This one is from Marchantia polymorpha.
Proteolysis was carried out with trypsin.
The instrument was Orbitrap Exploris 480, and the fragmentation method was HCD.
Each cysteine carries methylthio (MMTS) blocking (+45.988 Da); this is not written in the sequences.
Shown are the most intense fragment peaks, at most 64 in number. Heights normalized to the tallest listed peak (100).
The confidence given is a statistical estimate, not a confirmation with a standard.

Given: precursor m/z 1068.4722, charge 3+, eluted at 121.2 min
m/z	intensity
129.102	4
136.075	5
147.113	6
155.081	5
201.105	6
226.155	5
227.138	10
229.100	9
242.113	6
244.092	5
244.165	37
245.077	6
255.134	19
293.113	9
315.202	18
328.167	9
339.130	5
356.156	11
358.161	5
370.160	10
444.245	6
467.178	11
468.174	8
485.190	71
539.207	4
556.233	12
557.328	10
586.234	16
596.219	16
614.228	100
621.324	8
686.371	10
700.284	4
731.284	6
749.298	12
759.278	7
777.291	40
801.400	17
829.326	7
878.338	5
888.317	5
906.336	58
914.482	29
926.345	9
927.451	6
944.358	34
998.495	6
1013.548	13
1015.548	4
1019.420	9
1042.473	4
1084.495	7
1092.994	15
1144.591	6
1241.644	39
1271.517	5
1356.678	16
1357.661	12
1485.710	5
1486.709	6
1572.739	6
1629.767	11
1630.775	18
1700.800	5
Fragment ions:
- 147.11: y_1 +K
- 244.17: y_2 +P
- 315.20: y_3 +A
- 444.25: y_4 +E
- 557.33: y_5 +L
- 686.37: y_6 +E
- 801.40: y_7 +D
- 914.48: y_8 +I
- 1013.55: y_9 +V
- 1144.59: y_10 +M
- 1241.64: y_11 +P
- 621.32: y_11^2
- 1356.68: y_12 +D
- 1485.71: y_13 +E
- 1572.74: y_14 +S
- 1629.77: y_15 +G
- 1700.80: y_16 +A
- 1092.99: y_21^2
- 255.13: b_2 +[+26.0157]-LD
- 370.16: b_3 +D
- 485.19: b_4 +D
- 614.23: b_5 +E
- 777.29: b_6 +Y
- 906.34: b_7 +E
- 1019.42: b_8 +L
- 129.10: y_1-18
- 226.16: y_2-18
- 1084.50: y_21-17^2
- 467.18: b_4-18
- 596.22: b_5-18
- 759.28: b_6-18
- 888.32: b_7-18
- 227.14: a_2
- 586.23: a_5
- 749.30: a_6
- 878.34: a_7
- 155.08: internal PG
- 201.11: internal PM-28
- 229.10: internal PM
- 242.11: internal PGS
- 244.09: internal NE
- 245.08: internal DE
- 293.11: internal EY
- 328.17: internal PMV
- 356.16: internal PGSN
- 358.16: internal IDE
- 556.23: internal PGSNEA
- 136.08: imm Y
- 1486.71: y_13 13C
- 1630.78: y_15 13C
Rank 1: [+26.0157]-LDDDEYELPGSNEAGSEDPMVIDELEAPK
Estimated probability: 90%
Modified residues: an acetaldehyde adduct on the N-terminus
Calculated mass: 3202.4024 Da
Error: -2.4 ppm
Matched intensity: 87%
Bonds covered: 23 of 28